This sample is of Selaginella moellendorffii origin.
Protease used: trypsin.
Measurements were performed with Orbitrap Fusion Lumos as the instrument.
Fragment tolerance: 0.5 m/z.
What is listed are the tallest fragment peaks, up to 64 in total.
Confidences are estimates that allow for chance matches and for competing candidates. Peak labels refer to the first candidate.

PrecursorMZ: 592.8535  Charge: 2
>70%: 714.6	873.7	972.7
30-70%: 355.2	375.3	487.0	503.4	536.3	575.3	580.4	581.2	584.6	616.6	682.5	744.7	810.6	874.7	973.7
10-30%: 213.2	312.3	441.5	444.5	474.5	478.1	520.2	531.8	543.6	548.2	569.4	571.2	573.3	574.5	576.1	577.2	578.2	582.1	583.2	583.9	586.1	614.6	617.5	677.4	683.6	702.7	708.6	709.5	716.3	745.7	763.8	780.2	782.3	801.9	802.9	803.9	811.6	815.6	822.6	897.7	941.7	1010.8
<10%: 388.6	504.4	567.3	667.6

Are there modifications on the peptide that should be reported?
No, there is none to report.

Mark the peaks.
375.3: y3+
503.4: y4+
616.6: y5+
744.7: y6+
873.7: y7+
972.7: y8+
487.0: y8++
543.6: y9++
213.2: b2+
312.3: b3+
441.5: b4+
569.4: b5+
682.5: b6+
810.6: b7+
897.7: b8+
1010.8: b9+
583.9: precursor-H2O++
504.4: y4+ isotope
617.5: y5+ isotope
683.6: b6+ isotope
745.7: y6+ isotope
811.6: b7+ isotope
874.7: y7+ isotope
973.7: y8+ isotope

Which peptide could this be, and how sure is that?
VLVEQLQSLR
Confidence: 0.99

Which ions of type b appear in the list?
b2, b3, b4, b5, b6, b7, b8 and b9.